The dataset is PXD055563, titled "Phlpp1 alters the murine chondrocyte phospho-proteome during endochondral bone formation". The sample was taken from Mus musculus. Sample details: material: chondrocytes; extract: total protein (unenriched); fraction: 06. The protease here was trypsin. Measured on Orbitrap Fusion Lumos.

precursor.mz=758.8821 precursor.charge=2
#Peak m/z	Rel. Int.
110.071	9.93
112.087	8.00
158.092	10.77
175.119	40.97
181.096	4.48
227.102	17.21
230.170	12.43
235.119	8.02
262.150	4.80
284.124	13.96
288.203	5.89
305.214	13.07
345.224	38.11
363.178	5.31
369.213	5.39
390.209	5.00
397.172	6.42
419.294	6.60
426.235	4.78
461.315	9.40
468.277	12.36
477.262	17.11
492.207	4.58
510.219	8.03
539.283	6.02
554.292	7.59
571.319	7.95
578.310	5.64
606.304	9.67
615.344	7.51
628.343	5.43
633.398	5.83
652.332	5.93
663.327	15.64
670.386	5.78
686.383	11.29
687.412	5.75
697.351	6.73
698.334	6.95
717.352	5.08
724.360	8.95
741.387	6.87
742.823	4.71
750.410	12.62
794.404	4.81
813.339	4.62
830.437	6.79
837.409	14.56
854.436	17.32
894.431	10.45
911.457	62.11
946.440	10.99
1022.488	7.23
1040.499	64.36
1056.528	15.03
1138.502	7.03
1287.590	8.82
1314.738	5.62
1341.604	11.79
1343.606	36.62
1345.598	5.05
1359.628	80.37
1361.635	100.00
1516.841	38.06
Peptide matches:
- [TMTpro]-GDEGP[Oxidation]P[Oxidation]GPEGLR [90%]
PTMs: a TMTpro tag on the N-terminus, oxidation on P5 and oxidation on P6
Elemental formula: C57[13C]7H102N16[15N]2O24
Monoisotopic mass: 1515.7490 Da
Precursor error: +0.4 ppm
Explained intensity: 47%
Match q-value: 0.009
Protein: Collagen alpha-1(VI) chain (Col6a1, Q04857)
Protein positions: 478-489
Neutral mass: 1515.750 Da
Assignments:
1040.499: y10
911.457: y9
175.119: y1
345.224: y3
854.436: y8
227.102: internal P[Oxidation]P[Oxidation]
477.262: b2
663.327: b4
837.409: y8-NH3
284.124: internal GP[Oxidation]P[Oxidation]
305.214: cleaved tag
946.440: b7
158.092: y1-NH3
894.431: y9-NH3
606.304: b3
724.360: y7-NH3
510.219: internal P[Oxidation]P[Oxidation]GPE
112.087: imm R-NH3
571.319: y5
554.292: y5-NH3
1022.488: y10-H2O
1138.502: y11-NH3
741.387: y7
397.172: internal P[Oxidation]GPE
288.203: y2
578.310: a3
628.343: y6